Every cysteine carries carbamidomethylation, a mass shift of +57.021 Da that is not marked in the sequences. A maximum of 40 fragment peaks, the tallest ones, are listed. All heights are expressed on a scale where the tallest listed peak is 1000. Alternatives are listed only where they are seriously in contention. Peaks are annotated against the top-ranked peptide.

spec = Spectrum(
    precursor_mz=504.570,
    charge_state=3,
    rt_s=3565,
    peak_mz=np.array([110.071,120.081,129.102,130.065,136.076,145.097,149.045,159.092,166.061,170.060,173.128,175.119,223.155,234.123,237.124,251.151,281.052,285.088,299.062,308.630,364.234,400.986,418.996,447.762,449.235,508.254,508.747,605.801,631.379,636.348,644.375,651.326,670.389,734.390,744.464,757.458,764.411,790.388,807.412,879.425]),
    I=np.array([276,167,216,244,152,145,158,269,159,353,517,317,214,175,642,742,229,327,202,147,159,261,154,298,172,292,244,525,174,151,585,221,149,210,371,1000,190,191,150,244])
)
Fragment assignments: imm(H) (110.071), y1-H2O (129.102), imm(W) (159.092), y5 (449.235), y10²⁺ (508.747), y12²⁺ (605.801), y7 (651.326), y9 (879.425)
Top candidate: WDPPHEVAMTGSGK (90%)
Modifications: none
Bond coverage: 5 of 13
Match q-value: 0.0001
Organism: Mycobacterium tuberculosis
Neutral mass: 1510.688 Da
Order taken from the database: W1-D2, E6-V7, A8-M9, T10-K14

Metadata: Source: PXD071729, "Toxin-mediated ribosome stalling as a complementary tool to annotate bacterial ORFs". Organism: Mycobacterium tuberculosis H37Rv. For digestion, trypsin was used. Instrument used: Orbitrap Eclipse.